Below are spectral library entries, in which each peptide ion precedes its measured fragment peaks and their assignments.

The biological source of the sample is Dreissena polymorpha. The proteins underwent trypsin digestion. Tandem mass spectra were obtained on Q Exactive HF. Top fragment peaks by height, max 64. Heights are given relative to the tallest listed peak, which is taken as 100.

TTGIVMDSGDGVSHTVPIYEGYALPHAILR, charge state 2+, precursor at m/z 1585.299
242.113 (3) <b3-H2O>;
260.124 (2) <b3>;
288.202 (3) <y2>;
345.212 (3) <a4>;
373.207 (4) <b4>;
401.286 (3) <y3>;
472.336 (3);
563.296 (3);
581.306 (3);
609.382 (2) <y5>;
689.416 (2) <y6-NH3>;
706.435 (33) <y6>;
718.341 (2) <b7>;
819.520 (7) <y7>;
822.375 (3);
840.390 (3);
890.555 (6) <y8>;
977.426 (4) <b10>;
1034.450 (2) <b11>;
1053.617 (3) <y9>;
1097.093 (6) <y20 2+>;
1110.641 (18) <y10>;
1115.500 (2) <b12-H2O>;
1133.513 (2) <b12>;
1217.626 (2) <y23-H2O 2+>;
1226.639 (9) <y23 2+>;
1239.686 (8) <y11>;
1329.608 (2) <a14>;
1339.596 (5) <b14-H2O>;
1349.654 (2) <b26 2+>;
1357.606 (7) <b14>;
1399.223 (2);
1399.686 (2);
1402.749 (12) <y12>;
1414.627 (4);
1430.654 (2) <a15>;
1440.639 (7) <b15-H2O>;
1458.654 (12) <b15>;
1484.754 (2);
1511.715 (2);
1513.697 (5);
1515.827 (3) <y13>;
1529.728 (5) <a16>;
1539.712 (13) <b16-H2O>;
1557.722 (21) <b16>;
1563.285 (2);
1576.296 (10) <prec-H2O 2+>;
1595.863 (3) <y14-NH3>;
1612.884 (100) <y14>;
1711.952 (15) <y15>;
1767.849 (3) <b18>;
1813.008 (16) <y16>;
1814.946 (3);
1931.941 (2);
1950.067 (9) <y17>;
1952.014 (2);
2019.047 (2);
2037.092 (13) <y18>;
2059.977 (3) <b20>;
2193.184 (8) <y20>;
2195.129 (3);
2452.265 (2) <y23>;
2464.180 (5) <b24>;
2698.315 (2)
Conf.: 99%

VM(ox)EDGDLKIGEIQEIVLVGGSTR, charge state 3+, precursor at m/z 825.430
175.120 (22) <y1>;
183.113 (9) <b2-CH4SO>;
185.129 (10);
185.165 (14) <int IV-CO>;
213.159 (9) <int IV>;
215.139 (10) <int EI-CO>;
217.134 (15);
226.082 (14);
228.134 (8);
230.084 (13);
240.097 (7) <int QE-H2O>;
242.113 (10);
242.149 (11) <int IQ>;
243.110 (19);
243.134 (8) <int EI>;
245.128 (23);
247.111 (28) <b2>;
258.108 (12) <int QE>;
272.170 (11);
300.155 (13) <int IGE>;
344.197 (12);
371.192 (12) <int EIQ>;
376.152 (9) <b3>;
420.220 (19) <y4>;
460.219 (8) <y5-NH3>;
477.242 (100) <y5>;
491.182 (9) <b4>;
541.334 (8);
576.311 (72) <y6>;
648.310 (12);
689.395 (100) <y7>;
702.415 (18);
706.446 (14);
723.353 (9);
776.312 (11) <b7>;
787.375 (13) <b14 2+>;
788.466 (96) <y8>;
798.446 (9);
815.495 (9);
874.410 (11);
901.551 (41) <y9>;
902.571 (14);
916.547 (13);
961.500 (9);
991.487 (14);
1017.492 (11) <b9>;
1030.592 (44) <y10>;
1056.514 (8) <b10-H2O>;
1062.524 (14);
1063.619 (23);
1074.519 (8) <b10>;
1158.649 (28) <y11>;
1162.671 (11);
1198.591 (8);
1203.555 (10) <b11>;
1225.594 (23);
1271.723 (12) <y12>;
1316.633 (10) <b12>;
1327.639 (10);
1354.624 (11);
1406.813 (22);
1457.797 (29) <y14>;
1570.865 (12) <y15>;
1571.881 (13)
Conf.: 99%

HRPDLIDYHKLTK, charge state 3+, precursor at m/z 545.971
120.081 (6);
127.086 (5);
128.107 (4);
129.102 (100) <y1-H2O>;
130.087 (29) <y1-NH3>;
131.082 (24);
132.081 (4);
136.076 (46) <imm(Y)>;
147.112 (29) <y1>;
155.081 (4);
158.091 (5);
159.077 (6);
159.091 (27);
170.059 (6);
171.149 (17);
173.128 (13);
175.119 (31);
183.113 (4);
184.108 (4);
197.128 (4);
201.123 (12);
205.101 (4);
213.455 (16);
226.117 (4);
235.118 (10);
248.158 (13) <y2>;
251.103 (4);
253.627 (48) <b4 2+>;
277.140 (11) <b2-NH3>;
294.181 (19);
296.173 (4);
304.696 (4) <y5-H2O 2+>;
310.169 (6) <b5 2+>;
352.711 (5);
361.241 (4) <y3>;
395.230 (6) <y6 2+>;
424.223 (14) <b7 2+>;
489.341 (6) <y4>;
496.257 (4);
506.247 (28) <b4>;
517.266 (4);
524.306 (4);
544.246 (6);
615.295 (12);
619.329 (30) <b5>;
626.405 (5) <y5>;
631.311 (16);
657.332 (4);
685.868 (5) <b11-H2O 2+>;
740.329 (4);
742.347 (10);
759.383 (19);
802.426 (4);
803.427 (4);
847.440 (36) <b7>;
886.486 (4) <y7-H2O>;
890.427 (18);
891.415 (5);
904.488 (10) <y7>;
905.474 (4);
936.421 (4);
991.463 (6);
1010.507 (15) <b8>;
1123.491 (4)
Conf.: 99%

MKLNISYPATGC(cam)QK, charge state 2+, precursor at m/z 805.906
127.086 (4);
129.102 (89) <y1-H2O>;
130.066 (2);
130.086 (3) <y1-NH3>;
133.042 (2) <imm(C(cam))>;
136.076 (8) <imm(Y)>;
139.087 (3);
141.101 (3);
147.112 (4) <y1>;
159.091 (3);
175.119 (9);
197.165 (3);
200.140 (5) <int LN-CO>;
211.108 (3);
224.175 (3);
228.135 (17) <int LN>;
241.155 (3);
243.113 (3) <b2-NH3>;
252.169 (8);
258.144 (10) <y2-NH3>;
260.142 (16) <b2>;
270.180 (15);
275.171 (5) <y2>;
284.125 (3);
289.096 (3) <int C(cam)Q>;
304.964 (3);
330.822 (2);
341.219 (3) <int LNI>;
355.213 (9) <b3-H2O>;
367.197 (4);
373.226 (21) <b3>;
384.222 (4);
435.202 (5) <y3>;
470.243 (3) <b4-NH3>;
475.199 (2) <y4-NH3>;
487.196 (3) <int PATGC(cam)>;
487.266 (3) <b4>;
492.224 (18) <y4>;
504.228 (2);
583.323 (3) <b5-NH3>;
593.271 (19) <y5>;
600.354 (5) <b5>;
615.257 (4) <int PATGC(cam)Q>;
664.306 (5) <y6>;
678.342 (3);
700.360 (3);
743.353 (8) <y7-H2O>;
744.336 (4) <y7-NH3>;
745.324 (3);
761.360 (100) <y7>;
798.389 (3);
850.453 (3) <b7>;
924.423 (18) <y8>;
958.479 (3);
1011.455 (39) <y9>;
1106.521 (3) <y10-H2O>;
1124.545 (10) <y10>;
1128.574 (3);
1199.607 (3);
1221.560 (4) <y11-NH3>;
1238.574 (14) <y11>;
1351.662 (10) <y12>
Conf.: 99%